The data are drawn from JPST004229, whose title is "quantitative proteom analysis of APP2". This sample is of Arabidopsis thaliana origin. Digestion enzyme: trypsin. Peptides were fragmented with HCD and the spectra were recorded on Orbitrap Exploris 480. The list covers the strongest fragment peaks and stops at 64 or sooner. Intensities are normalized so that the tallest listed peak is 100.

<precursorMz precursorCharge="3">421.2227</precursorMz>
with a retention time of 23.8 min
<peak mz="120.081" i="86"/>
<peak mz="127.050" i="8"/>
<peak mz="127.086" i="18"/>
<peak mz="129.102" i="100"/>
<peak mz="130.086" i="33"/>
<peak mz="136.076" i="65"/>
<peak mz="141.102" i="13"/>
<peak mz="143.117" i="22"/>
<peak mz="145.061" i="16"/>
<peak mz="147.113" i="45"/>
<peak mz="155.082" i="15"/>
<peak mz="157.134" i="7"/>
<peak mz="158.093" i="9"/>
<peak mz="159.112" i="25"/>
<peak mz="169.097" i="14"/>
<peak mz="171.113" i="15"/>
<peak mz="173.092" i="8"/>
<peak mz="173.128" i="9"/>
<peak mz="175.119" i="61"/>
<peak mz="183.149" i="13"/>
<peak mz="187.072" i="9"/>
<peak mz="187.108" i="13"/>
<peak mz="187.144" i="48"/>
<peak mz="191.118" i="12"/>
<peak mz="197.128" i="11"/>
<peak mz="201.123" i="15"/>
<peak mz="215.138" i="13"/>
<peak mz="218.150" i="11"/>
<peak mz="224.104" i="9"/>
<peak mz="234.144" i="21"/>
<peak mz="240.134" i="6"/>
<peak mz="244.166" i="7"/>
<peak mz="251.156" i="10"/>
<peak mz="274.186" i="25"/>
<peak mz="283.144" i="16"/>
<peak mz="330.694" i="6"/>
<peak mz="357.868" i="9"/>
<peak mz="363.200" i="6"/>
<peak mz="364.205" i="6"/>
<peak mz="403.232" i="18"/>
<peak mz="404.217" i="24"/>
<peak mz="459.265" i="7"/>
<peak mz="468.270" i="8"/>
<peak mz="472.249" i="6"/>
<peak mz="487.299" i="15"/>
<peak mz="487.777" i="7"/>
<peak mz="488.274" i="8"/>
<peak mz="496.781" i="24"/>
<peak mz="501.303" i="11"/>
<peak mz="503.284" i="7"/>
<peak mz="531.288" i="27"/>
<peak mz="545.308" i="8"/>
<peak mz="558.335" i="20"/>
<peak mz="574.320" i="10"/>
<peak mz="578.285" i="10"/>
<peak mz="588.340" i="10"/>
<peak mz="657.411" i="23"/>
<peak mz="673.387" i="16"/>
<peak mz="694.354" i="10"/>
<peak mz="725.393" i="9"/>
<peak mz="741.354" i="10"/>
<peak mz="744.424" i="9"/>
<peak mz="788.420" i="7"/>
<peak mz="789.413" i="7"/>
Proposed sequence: DGPGPLHSPAVSK (prob. 99%)
Modifications: none
Elemental formula: C55H88N16O18
Calculated mass: 1260.6463 Da
Backbone bonds with an ion: 8 of 12
Peak assignments:
147.113 y1
234.144 y2
501.303 y5
251.156 y5++
588.340 y6
725.393 y7
363.200 y7++
468.270 y9++
496.781 y10++
545.308 y11++
129.102 y1-H2O
130.086 y1-NH3
459.265 y9-H2O++
487.777 y10-H2O++
488.274 y10-NH3++
145.061 a2